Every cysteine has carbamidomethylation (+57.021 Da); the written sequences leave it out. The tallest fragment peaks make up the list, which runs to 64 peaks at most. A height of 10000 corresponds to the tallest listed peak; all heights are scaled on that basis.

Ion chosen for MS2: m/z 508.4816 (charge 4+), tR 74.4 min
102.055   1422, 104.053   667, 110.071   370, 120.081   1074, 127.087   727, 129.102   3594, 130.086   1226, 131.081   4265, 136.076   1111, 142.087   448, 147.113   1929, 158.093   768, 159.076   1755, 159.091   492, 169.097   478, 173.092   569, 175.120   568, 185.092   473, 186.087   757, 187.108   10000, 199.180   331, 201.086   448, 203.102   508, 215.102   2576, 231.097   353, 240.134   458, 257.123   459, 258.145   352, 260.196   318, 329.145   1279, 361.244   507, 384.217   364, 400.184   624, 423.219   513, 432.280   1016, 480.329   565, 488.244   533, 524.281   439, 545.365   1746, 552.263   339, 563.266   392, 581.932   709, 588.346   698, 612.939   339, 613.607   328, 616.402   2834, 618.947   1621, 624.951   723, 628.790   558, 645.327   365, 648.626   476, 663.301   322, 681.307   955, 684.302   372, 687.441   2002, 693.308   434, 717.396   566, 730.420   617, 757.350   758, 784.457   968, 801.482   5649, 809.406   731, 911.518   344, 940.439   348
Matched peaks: y1+ +K (147.113); y3+ +FE (423.219); y4+ +E (552.263); y5+ +E (681.307); y6+ +K (809.406); y7+ +M (940.439); y9++ +AN (563.266); y10++ +M (628.790); y11++ +E (693.308); y12++ +K (757.350); y14+++ +TE (581.932); y15+++ +E (624.951); y16+++ +A (648.626); b2+ +SA (159.076); y1-H2O+ (129.102); y1-NH3+ (130.086); y2-H2O+ (258.145); y5-H2O+ (663.301); y11-H2O++ (684.302); a2+ (131.081); immonium E (102.055); immonium M (104.053); immonium F (120.081)
Candidate peptides:
* SAETEKEMANMKEEFEK	0.99
Elemental formula: C84H135N21O33S2
Monoisotopic mass: 2029.8973 Da
Error: +0.0 ppm
Explained intensity: 34%
Backbone bonds with an ion: 13 of 16
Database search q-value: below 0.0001
From protein: Myosin-1 (Myh1, Q5SX40)
Position in protein: 849-865
Species: Mus musculus
Observed mass: 2029.897 Da

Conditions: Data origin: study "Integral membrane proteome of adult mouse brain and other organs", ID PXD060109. The biological material was derived from Mus musculus. Recorded for this sample: genotype: wild type; material: skeletal muscle; extract: integral membrane fraction (carbonate-extracted); time: adult. Peptides were produced with trypsin as the protease.